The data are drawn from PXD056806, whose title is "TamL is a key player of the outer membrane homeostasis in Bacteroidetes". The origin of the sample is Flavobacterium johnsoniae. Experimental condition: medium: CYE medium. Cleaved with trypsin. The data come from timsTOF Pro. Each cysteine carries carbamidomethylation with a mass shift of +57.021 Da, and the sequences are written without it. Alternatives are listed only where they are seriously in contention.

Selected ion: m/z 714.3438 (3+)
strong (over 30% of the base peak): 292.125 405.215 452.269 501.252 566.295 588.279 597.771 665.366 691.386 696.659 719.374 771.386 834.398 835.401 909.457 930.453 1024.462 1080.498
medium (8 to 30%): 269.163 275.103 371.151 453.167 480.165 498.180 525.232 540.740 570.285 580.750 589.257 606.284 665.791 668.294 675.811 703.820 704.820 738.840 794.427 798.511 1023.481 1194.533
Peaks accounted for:
y4+	566.295
y5+ +V	665.366
y8+ +DDQ	1023.481
y9+ +G	1080.498
y10+ +N	1194.533
y10++	597.771
b2+ +YQ	292.125
b3+ +I	405.215
b5+ +SN	606.284
b6+ +L	719.374
b7+ +D	834.398
b2-NH3+	275.103
b5-H2O+	588.279
b5-NH3+	589.257
b8-NH3+	930.453
Peptide call: YQISNLDLNGDDQVDYLR
Confidence: 0.99
Other candidates: -
Chemical formula: C92H141N25O34 | Error: +1.1 ppm | Bond coverage: 10 of 17